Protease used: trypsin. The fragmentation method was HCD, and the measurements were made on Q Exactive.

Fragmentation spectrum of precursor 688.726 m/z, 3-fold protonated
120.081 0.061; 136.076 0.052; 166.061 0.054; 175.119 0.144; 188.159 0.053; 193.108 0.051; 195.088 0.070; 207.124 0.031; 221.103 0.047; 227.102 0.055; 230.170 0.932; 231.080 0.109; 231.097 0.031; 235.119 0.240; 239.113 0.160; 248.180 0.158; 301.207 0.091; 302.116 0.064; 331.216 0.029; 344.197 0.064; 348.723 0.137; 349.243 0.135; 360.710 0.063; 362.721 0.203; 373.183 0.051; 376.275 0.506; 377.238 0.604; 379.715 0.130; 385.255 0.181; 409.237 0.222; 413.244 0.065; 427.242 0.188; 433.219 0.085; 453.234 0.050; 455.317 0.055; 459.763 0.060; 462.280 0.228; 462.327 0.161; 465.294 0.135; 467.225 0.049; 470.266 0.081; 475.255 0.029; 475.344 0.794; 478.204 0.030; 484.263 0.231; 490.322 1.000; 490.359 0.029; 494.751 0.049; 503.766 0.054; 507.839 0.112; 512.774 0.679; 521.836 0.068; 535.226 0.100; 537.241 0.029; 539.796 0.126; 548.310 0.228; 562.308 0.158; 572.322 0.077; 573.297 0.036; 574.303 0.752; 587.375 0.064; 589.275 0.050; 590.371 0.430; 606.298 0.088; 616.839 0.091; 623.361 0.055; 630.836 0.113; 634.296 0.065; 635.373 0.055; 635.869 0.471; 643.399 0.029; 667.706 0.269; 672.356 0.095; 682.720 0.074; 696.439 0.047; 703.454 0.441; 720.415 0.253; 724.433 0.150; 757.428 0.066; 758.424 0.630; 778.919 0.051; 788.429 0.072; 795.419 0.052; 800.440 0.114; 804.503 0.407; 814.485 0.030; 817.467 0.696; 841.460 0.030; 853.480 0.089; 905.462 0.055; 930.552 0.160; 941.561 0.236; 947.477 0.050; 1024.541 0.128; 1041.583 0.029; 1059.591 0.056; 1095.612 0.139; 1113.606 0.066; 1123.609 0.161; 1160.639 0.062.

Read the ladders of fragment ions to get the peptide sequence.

Precursor: m/z 688.726; charge: 3+; neutral mass: 2063.156 Da.

y series, C-terminal end first, starting from the mass of water plus a proton (19.018):
y1 376.275: +357.257 = K(+229.16)
y2 475.344: +99.069 = V
y3 590.371: +115.027 = D
y4 703.454: +113.083 = L/I
y5 804.503: +101.049 = T
y6 941.561: +137.058 = H
Interval from the last y ion to the full peptide (MH+): 1122.60 = residues left unassigned

Take a proton (1.007) as the start and read the b series from the N-terminus:
b1 377.238: +376.231 = F with the terminal +229.16
b2 490.322: +113.084 = L/I
b3 587.375: +97.053 = P
b4 724.433: +137.058 = H
b5 853.480: +129.047 = E
b7 1024.541: +171.061 = a gap, perhaps G + N
b8 1123.609: +99.068 = V

So far the sequence reads [TMT6plex]-FLPHE(171.061 Da)VHTLDVK[TMT6plex], with masses in place of the unread parts. Leu and Ile weigh the same, so both are written L.

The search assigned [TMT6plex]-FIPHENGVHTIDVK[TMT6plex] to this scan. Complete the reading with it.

NG accounts for the 171.061 gap (calc. 171.064).
The whole peptide comes to 2063.157 Da, against 2063.156 measured.

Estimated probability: 99%
Fragment assignments:
120.081 imm F
207.124 internal PH-CO
221.103 internal HT-H2O
230.170 intact tag
235.119 internal PH
239.113 internal HT
349.243 a1
362.721 b4^2+
376.275 y1
377.238 b1
427.242 b5^2+
462.280 y6-H2O^2+
462.327 a2
467.225 internal HTID
475.255 b6-H2O^2+
475.344 y2
478.204 internal PHEN
484.263 b6^2+
490.322 b2
503.766 b7-H2O^2+
512.774 b7^2+
535.226 internal PHENG
562.308 b8^2+
587.375 b3
590.371 y3
630.836 b9^2+
634.296 internal PHENGV
672.356 b10-H2O^2+
682.720 prec-H2O^3+
696.439 a4
703.454 y4
724.433 b4
778.919 y12-H2O^2+
795.419 b12^2+
804.503 y5
853.480 b5
941.561 y6
1024.541 b7
1095.612 a8
1123.609 b8
Another precursor seems to contribute: [TMT6plex]-AASDIAM[Oxidation]TELPPTHPIR, charge 3, m/z 689.04; its peaks: y1 175.119, y3 385.255, b4 574.303, y5 623.361, y6 720.415, b6 758.424, y7 817.467, b7 905.462, y8 930.552, y9 1059.591, y10 1160.639